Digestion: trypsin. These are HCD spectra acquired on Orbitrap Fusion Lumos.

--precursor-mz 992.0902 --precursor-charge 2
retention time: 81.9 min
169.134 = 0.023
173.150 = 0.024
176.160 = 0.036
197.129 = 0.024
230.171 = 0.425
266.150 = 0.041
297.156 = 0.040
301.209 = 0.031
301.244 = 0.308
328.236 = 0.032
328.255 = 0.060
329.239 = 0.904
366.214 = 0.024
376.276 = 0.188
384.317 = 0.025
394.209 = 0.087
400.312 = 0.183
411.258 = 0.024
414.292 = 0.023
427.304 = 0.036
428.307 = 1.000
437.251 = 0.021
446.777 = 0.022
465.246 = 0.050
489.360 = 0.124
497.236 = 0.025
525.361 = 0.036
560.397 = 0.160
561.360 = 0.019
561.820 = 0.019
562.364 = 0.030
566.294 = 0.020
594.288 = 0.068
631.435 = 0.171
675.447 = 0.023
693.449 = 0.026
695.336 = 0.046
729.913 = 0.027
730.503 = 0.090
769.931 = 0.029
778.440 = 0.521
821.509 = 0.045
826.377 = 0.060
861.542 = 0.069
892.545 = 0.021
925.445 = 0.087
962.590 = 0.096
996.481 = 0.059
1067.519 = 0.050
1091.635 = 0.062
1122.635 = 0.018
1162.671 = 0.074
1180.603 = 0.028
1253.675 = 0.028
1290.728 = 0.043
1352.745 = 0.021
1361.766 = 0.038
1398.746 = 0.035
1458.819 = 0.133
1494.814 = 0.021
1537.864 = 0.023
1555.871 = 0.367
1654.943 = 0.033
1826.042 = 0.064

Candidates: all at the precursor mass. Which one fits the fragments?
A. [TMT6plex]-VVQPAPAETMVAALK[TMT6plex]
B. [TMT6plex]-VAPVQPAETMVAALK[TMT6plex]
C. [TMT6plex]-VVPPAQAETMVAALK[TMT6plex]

Option C.

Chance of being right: 99%
Peak identities: 169.134 = int. VP-28, 197.129 = int. VP, 230.171 = tag ion, 266.150 = int. PPA, 297.156 = int. PAQ, 301.244 = a1, 329.239 = b1, 376.276 = y1, 394.209 = int. PPAQ, 400.312 = a2, 428.307 = b2, 465.246 = int. PPAQA, 489.360 = y2, 497.236 = int. PAQAE, 525.361 = b3, 560.397 = y3, 594.288 = int. PPAQAE, 631.435 = y4, 693.449 = b5, 729.913 = y12^2, 730.503 = y5, 769.931 = y13-17^2, 778.440 = y13^2, 821.509 = b6, 861.542 = y6, 892.545 = b7, 962.590 = y7, 1091.635 = y8, 1122.635 = b9, 1162.671 = y9, 1253.675 = b10, 1290.728 = y10, 1352.745 = b11, 1361.766 = y11, 1458.819 = y12, 1494.814 = b13, 1537.864 = y13-18, 1555.871 = y13, 1654.943 = y14